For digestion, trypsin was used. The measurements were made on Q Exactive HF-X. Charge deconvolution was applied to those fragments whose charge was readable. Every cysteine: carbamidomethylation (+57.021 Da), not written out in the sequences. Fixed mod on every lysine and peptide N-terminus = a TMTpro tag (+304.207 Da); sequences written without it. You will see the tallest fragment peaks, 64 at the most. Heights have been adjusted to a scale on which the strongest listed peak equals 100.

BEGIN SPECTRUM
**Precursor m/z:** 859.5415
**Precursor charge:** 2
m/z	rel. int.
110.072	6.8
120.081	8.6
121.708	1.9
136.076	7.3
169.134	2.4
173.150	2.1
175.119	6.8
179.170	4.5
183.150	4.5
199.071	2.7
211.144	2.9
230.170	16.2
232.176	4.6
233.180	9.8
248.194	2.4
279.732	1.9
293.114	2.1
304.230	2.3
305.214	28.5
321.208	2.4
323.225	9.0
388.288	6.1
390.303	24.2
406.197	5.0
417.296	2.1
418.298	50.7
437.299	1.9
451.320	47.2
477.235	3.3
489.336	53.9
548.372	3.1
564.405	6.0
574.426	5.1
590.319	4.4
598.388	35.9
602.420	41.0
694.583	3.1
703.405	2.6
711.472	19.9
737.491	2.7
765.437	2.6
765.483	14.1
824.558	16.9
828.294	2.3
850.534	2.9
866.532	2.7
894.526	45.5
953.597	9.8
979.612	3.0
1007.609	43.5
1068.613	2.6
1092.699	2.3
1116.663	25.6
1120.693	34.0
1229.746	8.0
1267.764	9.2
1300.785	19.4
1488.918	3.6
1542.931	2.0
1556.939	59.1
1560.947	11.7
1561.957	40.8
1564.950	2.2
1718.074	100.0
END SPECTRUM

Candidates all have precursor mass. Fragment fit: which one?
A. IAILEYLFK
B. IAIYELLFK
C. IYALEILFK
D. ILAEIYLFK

Choice B, IAIYELLFK. Count the b and y ions that match: 12 for A, 16 for B, 12 for C and 10 for D.

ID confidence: 99%
Explained peaks:
y1 451.320
y2 598.388
y3 711.472
y4 824.558
y5 953.597
y6 1116.663
y7 1229.746
y8 1300.785
b1 418.298
b2 489.336
b3 602.420
b4 765.483
b5 894.526
b6 1007.609
b7 1120.693
b8 1267.764
a1 390.303
a3 574.426
a4 737.491
a5 866.532
a6 979.612
a7 1092.699
parent-H2O(2+) 850.534
parent 1718.074
int YE 293.114
int IYE 406.197
int AIYE 477.235
imm. F 120.081
imm. Y 136.076
intact tag 305.214